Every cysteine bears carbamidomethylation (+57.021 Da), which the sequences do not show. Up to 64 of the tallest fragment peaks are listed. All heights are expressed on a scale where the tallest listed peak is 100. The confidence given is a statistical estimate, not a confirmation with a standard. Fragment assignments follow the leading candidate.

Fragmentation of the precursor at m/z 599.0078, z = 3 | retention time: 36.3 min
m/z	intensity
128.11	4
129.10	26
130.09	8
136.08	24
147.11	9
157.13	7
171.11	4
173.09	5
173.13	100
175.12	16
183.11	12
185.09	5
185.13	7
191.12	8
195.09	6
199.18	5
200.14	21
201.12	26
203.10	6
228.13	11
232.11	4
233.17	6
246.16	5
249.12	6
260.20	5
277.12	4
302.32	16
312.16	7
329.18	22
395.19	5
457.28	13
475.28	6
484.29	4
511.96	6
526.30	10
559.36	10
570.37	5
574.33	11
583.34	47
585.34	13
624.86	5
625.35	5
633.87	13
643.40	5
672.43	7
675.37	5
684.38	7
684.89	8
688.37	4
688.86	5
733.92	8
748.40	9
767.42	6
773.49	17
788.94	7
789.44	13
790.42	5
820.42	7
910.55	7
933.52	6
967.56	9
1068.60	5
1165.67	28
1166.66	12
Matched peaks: internal LA-CO at 157.13 | a2+ at 173.13 | y1+ at 175.12 | b2-H2O+ at 183.11 | internal TT-H2O at 185.09 | internal LA at 185.13 | internal GH at 195.09 | internal VQ-CO at 200.14 | b2+ at 201.12 | internal TT at 203.10 | internal VQ at 228.13 | y2+ at 246.16 | b3-NH3+ at 312.16 | b3+ at 329.18 | y9-H2O++ at 475.28 | y9++ at 484.29 | y10-NH3++ at 526.30 | y5+ at 559.36 | y11-H2O++ at 574.33 | y11++ at 583.34 | y12-H2O++ at 624.86 | y12-NH3++ at 625.35 | y12++ at 633.87 | y6+ at 672.43 | y13-H2O++ at 675.37 | y13++ at 684.38 | y13++ M+1 at 684.89 | y14++ at 733.92 | y7+ at 773.49 | y15-H2O++ at 788.94 | y15-NH3++ at 789.44 | y8+ at 910.55 | y9+ at 967.56 | y10+ at 1068.60 | y11+ at 1165.67
Candidate: TVQVTTPTGHTITVLAR
ID confidence: 0.99
Modifications: none | Molecular formula: C78H135N23O25 | Calculated mass: 1793.9999 Da | Precursor error: +0.9 ppm | Share of listed intensity explained: 67% | Backbone bonds with an ion: 13 of 16 | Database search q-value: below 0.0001 | Residues the ladder does not order: T1-V2, T13-L15

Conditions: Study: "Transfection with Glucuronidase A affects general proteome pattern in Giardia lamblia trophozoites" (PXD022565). This one is from Giardia duodenalis assemblage B. The sample: strain: WBC6; material: trophozoites; genotype: wild type (untransfected); medium: modified TYI-S-33. Peptides were produced with trypsin as the protease. Data were collected with HCD fragmentation on Q Exactive HF.